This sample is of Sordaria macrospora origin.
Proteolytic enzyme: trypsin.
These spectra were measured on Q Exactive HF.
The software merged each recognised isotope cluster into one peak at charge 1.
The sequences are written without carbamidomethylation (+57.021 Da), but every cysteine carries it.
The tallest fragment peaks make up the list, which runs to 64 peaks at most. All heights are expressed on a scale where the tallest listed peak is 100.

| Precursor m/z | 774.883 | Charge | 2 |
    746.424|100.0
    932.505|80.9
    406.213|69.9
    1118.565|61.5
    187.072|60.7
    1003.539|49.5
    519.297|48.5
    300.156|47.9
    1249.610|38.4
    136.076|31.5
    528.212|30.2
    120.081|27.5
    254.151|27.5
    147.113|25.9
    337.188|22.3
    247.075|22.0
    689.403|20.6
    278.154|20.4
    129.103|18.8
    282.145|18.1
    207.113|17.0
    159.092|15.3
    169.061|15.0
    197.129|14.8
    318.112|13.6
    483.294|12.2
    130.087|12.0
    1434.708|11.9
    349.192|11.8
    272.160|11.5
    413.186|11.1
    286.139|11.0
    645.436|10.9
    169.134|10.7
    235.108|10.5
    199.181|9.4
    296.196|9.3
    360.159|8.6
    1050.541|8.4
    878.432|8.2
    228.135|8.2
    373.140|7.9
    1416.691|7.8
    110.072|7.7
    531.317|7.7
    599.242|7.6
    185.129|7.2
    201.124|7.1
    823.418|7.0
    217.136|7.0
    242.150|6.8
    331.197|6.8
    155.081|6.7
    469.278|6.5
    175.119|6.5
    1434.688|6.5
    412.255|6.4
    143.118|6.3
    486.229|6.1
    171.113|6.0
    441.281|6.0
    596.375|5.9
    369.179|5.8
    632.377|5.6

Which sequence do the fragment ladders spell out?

A precursor at m/z 774.883 with charge 2+ means a neutral mass of 1547.751 Da.

We read the y series from the C-terminus, starting from water plus a proton (19.018):
y1 147.113: +128.095 = K
y2 278.154: +131.041 = M
y3 349.192: +71.038 = A
y4 406.213: +57.021 = G
y5 519.297: +113.084 = L/I
y6 632.377: +113.080 = L/I
y7 689.403: +57.026 = G
y8 746.424: +57.021 = G
y9 932.505: +186.081 = W
y10 1003.539: +71.034 = A
y11 1118.565: +115.026 = D
y12 1249.610: +131.045 = M
Final y -> MH+: 299.15 = a gap consistent with L/I + W

Start at 1.007 (a proton) and follow the b series from the N-terminus:
b(n) 187.072: +186.065 = a gap consistent with W, or A + D, or E + G
b(n) 300.156: +113.084 = L/I

Result: <gap 186.065>LMDAWGGLLGAMK, incomplete where a mass is shown. Leu and Ile weigh the same, so both are written L.

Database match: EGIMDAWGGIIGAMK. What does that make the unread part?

186.065 = EG (calculated 186.064)
The whole peptide comes to 1547.748 Da, against 1547.751 measured.

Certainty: 99%
Annotation:
- 147.113: y1
- 278.154: y2
- 349.192: y3
- 406.213: y4
- 519.297: y5
- 632.377: y6
- 689.403: y7
- 746.424: y8
- 932.505: y9
- 1003.539: y10
- 1118.565: y11
- 1249.610: y12
- 187.072: b2
- 300.156: b3
- 129.103: y1-H2O
- 130.087: y1-NH3
- 169.061: b2-H2O
- 282.145: b3-H2O
- 413.186: b4-H2O
- 528.212: b5-H2O
- 272.160: a3
- 143.118: internal-GI-CO
- 171.113: internal-GI
- 228.135: internal-GGI
- 242.150: internal-IGA
- 247.075: internal-MD
- 318.112: internal-MDA
- 360.159: internal-IMD
- 159.092: imm W